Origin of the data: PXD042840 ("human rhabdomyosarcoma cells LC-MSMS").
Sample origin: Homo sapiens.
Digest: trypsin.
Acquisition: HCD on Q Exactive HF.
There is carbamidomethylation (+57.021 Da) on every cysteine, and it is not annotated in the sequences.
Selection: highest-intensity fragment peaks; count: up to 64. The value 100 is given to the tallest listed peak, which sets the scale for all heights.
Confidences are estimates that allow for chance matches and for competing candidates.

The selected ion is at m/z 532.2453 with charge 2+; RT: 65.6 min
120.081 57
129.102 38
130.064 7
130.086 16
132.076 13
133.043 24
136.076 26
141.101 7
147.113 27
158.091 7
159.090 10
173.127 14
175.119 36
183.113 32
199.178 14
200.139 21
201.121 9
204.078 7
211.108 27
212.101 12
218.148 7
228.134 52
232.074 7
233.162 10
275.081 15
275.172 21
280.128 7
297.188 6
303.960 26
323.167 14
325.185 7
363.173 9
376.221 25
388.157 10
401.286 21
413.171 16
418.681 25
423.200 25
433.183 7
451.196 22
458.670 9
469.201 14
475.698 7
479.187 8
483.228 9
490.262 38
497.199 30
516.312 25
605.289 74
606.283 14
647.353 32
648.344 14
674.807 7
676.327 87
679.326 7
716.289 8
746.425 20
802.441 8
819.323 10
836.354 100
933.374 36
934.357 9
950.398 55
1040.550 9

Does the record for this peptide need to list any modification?
None.

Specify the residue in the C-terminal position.
Residue: lysine (K).

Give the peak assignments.
147.113: y1 | 218.148: y2 | 275.172: y3 | 376.221: y4 | 490.262: y5 | 605.289: y6 | 676.327: y7 | 836.354: y8 | 418.681: y8 2+ | 950.398: y9 | 475.698: y9 2+ | 228.134: b2 | 129.102: y1-H2O | 130.086: y1-NH3 | 201.121: y2-NH3 | 819.323: y8-NH3 | 933.374: y9-NH3 | 211.108: b2-NH3 | 200.139: a2 | 232.074: int CA | 275.081: int NC | 133.043: imm(C(cam))

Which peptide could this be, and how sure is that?
- INCADNTGAK (99%)

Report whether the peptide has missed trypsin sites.
Missed cleavages: none.

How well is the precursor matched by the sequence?
Using the theoretical m/z of 532.2455, one obtains an error of -0.3 ppm.